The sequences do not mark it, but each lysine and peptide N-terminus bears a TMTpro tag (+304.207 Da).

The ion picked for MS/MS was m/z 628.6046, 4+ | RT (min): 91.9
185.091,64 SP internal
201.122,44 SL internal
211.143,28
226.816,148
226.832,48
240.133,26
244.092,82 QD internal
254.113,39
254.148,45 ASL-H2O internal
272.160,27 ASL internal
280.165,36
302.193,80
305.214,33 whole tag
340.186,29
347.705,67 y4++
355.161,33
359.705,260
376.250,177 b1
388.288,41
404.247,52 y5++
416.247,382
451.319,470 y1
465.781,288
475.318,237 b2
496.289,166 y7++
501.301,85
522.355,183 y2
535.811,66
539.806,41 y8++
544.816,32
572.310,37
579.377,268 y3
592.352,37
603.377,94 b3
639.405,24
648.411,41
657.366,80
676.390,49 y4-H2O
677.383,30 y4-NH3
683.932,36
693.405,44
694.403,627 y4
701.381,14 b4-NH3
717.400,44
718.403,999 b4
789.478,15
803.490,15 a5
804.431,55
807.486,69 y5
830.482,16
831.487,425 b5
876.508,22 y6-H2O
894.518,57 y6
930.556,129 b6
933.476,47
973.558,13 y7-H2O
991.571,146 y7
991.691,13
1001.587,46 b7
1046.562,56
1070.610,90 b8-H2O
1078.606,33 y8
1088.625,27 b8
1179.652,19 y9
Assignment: AVQDLVASLMTSPSIN[Deamidated]GAK (confidence 0.99)
PTMs: deamidation on N16; Formula: C97[13C]14H189N23[15N]4O35S; Error: -0.7 ppm; Intensity explained: 69%; Bond coverage: 17 of 18; Protein match: Penicillin-binding protein activator LpoB (Bd0220, Q6MR79); Organism: Bdellovibrio bacteriovorus; Precursor neutral mass: 2510.389 Da

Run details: The proteins underwent trypsin digestion. Instrument used: Orbitrap Fusion Lumos.